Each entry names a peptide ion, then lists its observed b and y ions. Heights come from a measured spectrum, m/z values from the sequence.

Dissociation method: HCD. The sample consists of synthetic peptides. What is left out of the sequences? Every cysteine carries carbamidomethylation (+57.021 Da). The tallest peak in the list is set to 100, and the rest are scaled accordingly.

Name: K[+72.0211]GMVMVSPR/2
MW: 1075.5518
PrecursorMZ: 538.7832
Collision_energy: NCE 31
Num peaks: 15
175.1190 35 y1
258.1448 67 b2
272.1717 27 y2
295.1600 2 y5(2+)
359.2037 31 y3
389.1853 100 b3
458.2722 27 y4
488.2537 14 b4
589.3126 80 y5
619.2942 2 b5
688.3810 65 y6
718.3626 2 b6
805.3947 6 b7
819.4216 35 y7
876.4430 69 y8

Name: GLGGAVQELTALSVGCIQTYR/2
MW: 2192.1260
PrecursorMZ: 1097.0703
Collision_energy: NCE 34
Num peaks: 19
171.1128 10 b2
175.1190 60 y1
228.1343 23 b3
285.1557 27 b4
338.1823 16 y2
356.1928 27 b5
439.2299 15 y3
567.2885 18 y4
840.4033 10 y6
897.4247 56 y7
983.5068 11 y18(2+)
996.4931 28 y8
1083.5251 100 y9
1196.6093 62 y10
1267.6464 60 y11
1368.6940 83 y12
1481.7781 37 y13
1610.8207 35 y14
1738.8793 27 y15

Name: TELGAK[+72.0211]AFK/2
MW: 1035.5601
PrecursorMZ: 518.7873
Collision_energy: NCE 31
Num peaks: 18
147.1128 14 y1
231.0975 100 b2
283.1708 3 y4(2+)
294.1812 11 y2
318.6894 1 y5(2+)
344.1816 6 b3
347.2001 4 y6(2+)
365.2183 14 y3
401.2031 2 b4
403.7422 7 y7(2+)
445.7345 1 b8(2+)
565.3344 11 y4
636.3715 11 y5
672.3563 1 b6
693.3930 59 y6
806.4771 71 y7
890.4618 1 b8
935.5197 4 y8

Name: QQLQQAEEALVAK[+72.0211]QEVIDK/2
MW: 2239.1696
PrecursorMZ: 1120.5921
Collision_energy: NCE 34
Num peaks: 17
147.1128 34 y1
257.1244 64 b2
262.1397 52 y2
370.2085 72 b3
375.2238 25 y3
474.2922 28 y4
603.3348 21 y5
731.3934 47 y6
931.5095 38 y7
1002.5466 100 y8
1101.6150 38 y9
1214.6991 38 y10
1285.7362 30 y11
1414.7788 35 y12
1543.8214 29 y13
1614.8585 29 y14
1742.9171 21 y15

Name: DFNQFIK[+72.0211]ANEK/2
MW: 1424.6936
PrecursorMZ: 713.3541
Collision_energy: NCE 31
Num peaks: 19
147.1128 30 y1
263.1026 50 b2
276.1554 22 y2
331.1794 5 y5(2+)
377.1456 34 b3
387.7214 5 y6(2+)
390.1983 65 y3
461.2354 99 y4
505.2041 28 b4
525.2849 3 y8(2+)
640.3013 1 b10(2+)
652.2725 19 b5
661.3515 100 y5
765.3566 1 b6
774.4356 75 y6
921.5040 88 y7
965.4727 1 b7
1049.5626 17 y8
1163.6055 13 y9

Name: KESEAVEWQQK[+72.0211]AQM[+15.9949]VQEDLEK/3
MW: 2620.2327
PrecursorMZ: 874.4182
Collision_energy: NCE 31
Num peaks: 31
147.1128 78 y1
173.0921 3 b3(2+)
258.1448 55 b2
273.1319 21 b5(2+)
276.1554 51 y2
381.1874 26 y6(2+)
387.1874 23 b7(2+)
389.2395 12 y3
504.2393 8 y8(2+)
504.2664 40 y4
545.2566 48 b5
568.2686 5 y9(2+)
603.7872 8 y10(2+)
633.3090 29 y5
708.3437 28 b11(2+)
761.3676 52 y6
773.3676 100 b7
831.9038 26 y13(2+)
860.4360 55 y7
930.9435 6 b15(2+)
959.4469 25 b8
1007.4714 65 y8
1087.5055 41 b9
1135.5299 43 y9
1206.5671 63 y10
1215.5641 33 b10
1406.6832 20 y11
1415.6802 4 b11
1486.7173 12 b12
1534.7417 14 y12
1614.7759 7 b13